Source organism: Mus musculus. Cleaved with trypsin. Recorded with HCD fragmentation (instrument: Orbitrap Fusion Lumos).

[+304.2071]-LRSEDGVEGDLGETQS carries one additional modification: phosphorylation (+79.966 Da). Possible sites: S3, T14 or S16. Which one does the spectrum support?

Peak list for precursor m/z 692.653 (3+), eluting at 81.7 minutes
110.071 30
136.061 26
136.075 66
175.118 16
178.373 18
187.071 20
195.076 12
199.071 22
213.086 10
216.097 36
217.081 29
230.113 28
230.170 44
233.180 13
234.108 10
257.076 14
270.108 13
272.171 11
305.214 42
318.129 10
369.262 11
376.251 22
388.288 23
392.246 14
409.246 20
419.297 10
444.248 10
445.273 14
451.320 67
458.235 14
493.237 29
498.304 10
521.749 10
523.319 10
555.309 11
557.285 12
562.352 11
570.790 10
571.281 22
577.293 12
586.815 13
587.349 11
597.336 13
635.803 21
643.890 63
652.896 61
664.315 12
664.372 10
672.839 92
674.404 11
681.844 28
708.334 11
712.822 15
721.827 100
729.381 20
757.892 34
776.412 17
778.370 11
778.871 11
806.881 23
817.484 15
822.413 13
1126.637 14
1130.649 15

So it is S3: [+304.2071]-LRS[+79.9663]EDGVEGDLGETQS. Putting the modification on S3 matches b5^2 at 493.237, b10^2 at 721.827 and b12^2 at 806.881; putting it on T14 does not. Modification at S3 explains b5^2 at 493.237, b10^2 at 721.827 and b12^2 at 806.881; modification at S16 does not.

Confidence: 99%
Fragment ions: y2 234.108, b5^2 493.237, b6^2 521.749, b7^2 571.281, b8^2 635.803, b9^2 664.315, b10^2 721.827, b11^2 778.370, b12^2 806.881, y2-18 216.097, y2-17 217.081, y3-17 318.129, b5-98^2 444.248, b8-98^2 586.815, b10-98^2 672.839, b10-18^2 712.822, b11-98^2 729.381, b12-98^2 757.892, b13-98^2 822.413, cleaved tag 305.214, b11^2 13C 778.871